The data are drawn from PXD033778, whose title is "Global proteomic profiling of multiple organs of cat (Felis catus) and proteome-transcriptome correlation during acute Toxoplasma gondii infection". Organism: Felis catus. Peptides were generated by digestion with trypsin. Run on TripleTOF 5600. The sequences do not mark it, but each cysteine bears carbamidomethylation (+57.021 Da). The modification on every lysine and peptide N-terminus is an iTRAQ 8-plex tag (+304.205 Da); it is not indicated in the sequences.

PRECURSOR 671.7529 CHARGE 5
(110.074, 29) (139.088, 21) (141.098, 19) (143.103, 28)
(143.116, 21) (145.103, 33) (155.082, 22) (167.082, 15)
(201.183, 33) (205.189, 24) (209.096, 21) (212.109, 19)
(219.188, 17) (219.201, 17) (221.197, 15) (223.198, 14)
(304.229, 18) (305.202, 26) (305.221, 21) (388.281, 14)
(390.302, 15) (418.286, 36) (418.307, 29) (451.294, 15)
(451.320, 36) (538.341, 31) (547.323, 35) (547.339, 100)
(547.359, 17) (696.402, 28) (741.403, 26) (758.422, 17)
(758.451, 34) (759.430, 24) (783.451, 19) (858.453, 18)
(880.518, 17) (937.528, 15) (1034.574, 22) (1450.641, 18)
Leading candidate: LEPNLGEDDEDKDLEPGPSGTSK [90%]
PTMs: only the fixed ones
Theoretical neutral mass: 3353.7243 Da
Error: +1.2 ppm
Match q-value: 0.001
Source protein: Symplekin (SYMPK, A0ABI8AIY9)
Position in protein: 362-384
Neutral mass: 3353.728 Da
Peak assignments:
a1	390.302
y1	451.320
y2	538.341
b2	547.339
b4-NH3	741.403
b4	758.422
y5	783.451
y6	880.518
y7	937.528
y8	1034.574